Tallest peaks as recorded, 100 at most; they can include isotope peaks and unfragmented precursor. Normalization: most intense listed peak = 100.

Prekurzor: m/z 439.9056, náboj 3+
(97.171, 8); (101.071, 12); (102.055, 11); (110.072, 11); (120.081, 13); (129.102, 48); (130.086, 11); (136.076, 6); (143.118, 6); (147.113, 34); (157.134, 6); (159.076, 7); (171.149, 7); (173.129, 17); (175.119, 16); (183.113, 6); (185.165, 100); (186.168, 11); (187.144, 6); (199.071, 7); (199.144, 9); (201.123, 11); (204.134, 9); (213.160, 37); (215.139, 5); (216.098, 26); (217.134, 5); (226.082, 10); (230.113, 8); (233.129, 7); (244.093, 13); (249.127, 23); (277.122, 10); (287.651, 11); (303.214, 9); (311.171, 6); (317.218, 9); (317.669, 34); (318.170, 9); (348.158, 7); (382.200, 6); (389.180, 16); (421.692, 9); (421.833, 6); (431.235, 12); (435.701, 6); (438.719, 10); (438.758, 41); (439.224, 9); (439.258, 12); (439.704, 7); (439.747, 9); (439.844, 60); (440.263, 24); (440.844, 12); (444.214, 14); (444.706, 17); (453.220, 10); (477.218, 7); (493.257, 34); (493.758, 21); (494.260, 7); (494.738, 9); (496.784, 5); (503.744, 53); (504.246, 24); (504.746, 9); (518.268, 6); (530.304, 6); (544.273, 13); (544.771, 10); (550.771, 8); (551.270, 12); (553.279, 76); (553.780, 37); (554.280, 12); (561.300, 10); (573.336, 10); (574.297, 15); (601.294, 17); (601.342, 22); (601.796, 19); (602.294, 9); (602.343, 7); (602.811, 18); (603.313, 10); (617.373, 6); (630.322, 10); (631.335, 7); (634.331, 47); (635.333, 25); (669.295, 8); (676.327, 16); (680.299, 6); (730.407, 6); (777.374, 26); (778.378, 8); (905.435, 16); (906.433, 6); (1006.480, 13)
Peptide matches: {"LVVTQTDEERK": "very high"}
Modified residues: none | Molecular formula: C55H96N16O21 | Monoisotopic mass: 1316.6936 Da | Mass error: +1.0 ppm | Organism: Drosophila melanogaster
Peak labels: 147.11 y1, 303.21 y2, 561.30 y4, 676.33 y5, 777.37 y6, 905.44 y7, 453.22 y7(2+), 1006.48 y8, 503.74 y8(2+), 553.28 y9(2+), 602.81 y10(2+), 213.16 b2, 129.10 y1-H2O, 130.09 y1-NH3, 544.27 y4-NH3, 444.21 y7-H2O(2+), 444.71 y7-NH3(2+), 494.74 y8-H2O(2+), 185.17 a2, 101.07 Imm-Q, 102.06 Imm-E, 186.17 a2 iso1, 504.25 y8(2+) iso1, 504.75 y8(2+) iso2, 553.78 y9(2+) iso1, 554.28 y9(2+) iso2, 603.31 y10(2+) iso1, 778.38 y6 iso1, 906.43 y7 iso1

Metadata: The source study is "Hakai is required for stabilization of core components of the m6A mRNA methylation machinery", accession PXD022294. The sample under study is from Drosophila melanogaster. Sample conditions: strain: S2R+; material: cells; genotype: control knockdown (lacZ dsRNA). Digested with trypsin. For these measurements the instrument was Q Exactive Plus and fragmentation was done by HCD.